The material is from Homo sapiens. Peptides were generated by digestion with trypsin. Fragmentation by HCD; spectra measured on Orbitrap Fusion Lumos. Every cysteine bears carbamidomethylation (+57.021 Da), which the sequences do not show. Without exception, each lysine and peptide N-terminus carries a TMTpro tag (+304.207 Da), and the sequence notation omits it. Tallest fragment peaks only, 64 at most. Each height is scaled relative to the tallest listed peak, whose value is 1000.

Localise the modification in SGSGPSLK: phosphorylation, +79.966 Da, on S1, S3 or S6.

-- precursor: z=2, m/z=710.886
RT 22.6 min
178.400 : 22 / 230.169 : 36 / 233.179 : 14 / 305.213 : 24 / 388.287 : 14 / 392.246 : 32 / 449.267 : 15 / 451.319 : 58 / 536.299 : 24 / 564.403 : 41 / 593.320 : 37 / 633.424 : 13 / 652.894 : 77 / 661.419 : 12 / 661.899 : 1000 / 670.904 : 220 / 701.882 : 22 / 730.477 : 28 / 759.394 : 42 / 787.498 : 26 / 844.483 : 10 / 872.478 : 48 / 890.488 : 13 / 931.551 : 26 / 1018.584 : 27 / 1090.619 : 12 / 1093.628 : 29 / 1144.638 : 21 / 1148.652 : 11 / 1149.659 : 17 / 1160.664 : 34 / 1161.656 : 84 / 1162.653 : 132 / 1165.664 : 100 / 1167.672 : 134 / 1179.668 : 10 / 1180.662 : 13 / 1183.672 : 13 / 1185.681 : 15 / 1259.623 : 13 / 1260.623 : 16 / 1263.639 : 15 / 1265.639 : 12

S6 accounts for b3+ at 536.299 and b4+ at 593.320, which S3 cannot do. There is a fit between b1+ at 392.246, b3+ at 536.299 and b4+ at 593.320 and S6, and none between b1+ at 392.246, b3+ at 536.299 and b4+ at 593.320 and S1. The modification resides on S6; written in full, SGSGPS[+79.9663]LK.

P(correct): 99%
Annotation: [(305.213, "tag ion"), (392.246, "b1+"), (449.267, "b2+"), (451.319, "y1+"), (536.299, "b3+"), (564.403, "y2+"), (593.320, "b4+"), (633.424, "y3-H3PO4+"), (661.899, "parent-H3PO4++"), (701.882, "parent-H2O++"), (730.477, "y4-H3PO4+"), (759.394, "b6-H3PO4+"), (787.498, "y5-H3PO4+"), (872.478, "b7-H3PO4+"), (931.551, "y7-H3PO4+")]